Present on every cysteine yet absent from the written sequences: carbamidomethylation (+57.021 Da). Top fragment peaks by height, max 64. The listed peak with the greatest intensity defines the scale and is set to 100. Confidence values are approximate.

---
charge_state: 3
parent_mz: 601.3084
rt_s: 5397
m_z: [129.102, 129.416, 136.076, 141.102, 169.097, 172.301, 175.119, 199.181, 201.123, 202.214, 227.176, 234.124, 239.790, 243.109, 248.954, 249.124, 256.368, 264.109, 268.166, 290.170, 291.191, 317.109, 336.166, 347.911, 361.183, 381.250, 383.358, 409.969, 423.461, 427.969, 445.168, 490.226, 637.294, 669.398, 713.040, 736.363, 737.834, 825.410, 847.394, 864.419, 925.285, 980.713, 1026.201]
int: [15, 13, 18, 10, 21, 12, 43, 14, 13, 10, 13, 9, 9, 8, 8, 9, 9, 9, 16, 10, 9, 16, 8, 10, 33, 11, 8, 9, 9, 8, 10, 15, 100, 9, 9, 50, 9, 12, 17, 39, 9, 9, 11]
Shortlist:
1. SDNQPAVLIQVFEGER [high, 99%]
Chemical formula: C78H124N22O27
Theoretical neutral mass: 1800.9006 Da
Share of listed intensity explained: 62%
Backbone bonds with an ion: 9 of 15
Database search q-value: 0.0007
Specificity: one end was not made by the enzyme
Residues whose order the peaks leave open: S1-N3, P5-L8, G14-E15
Matched peaks: 175.12 (y1), 361.18 (y3), 490.23 (y4), 637.29 (y5), 736.36 (y6), 864.42 (y7), 317.11 (b3), 445.17 (b4), 825.41 (b8), 847.39 (y7-NH3), 141.10 (int. PA-CO), 169.10 (int. PA), 199.18 (int. LI-CO), 227.18 (int. LI), 243.11 (int. NQ), 268.17 (int. PAV), 381.25 (int. PAVL)

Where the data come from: The proteins had been digested by trypsin. Measured on Q Exactive.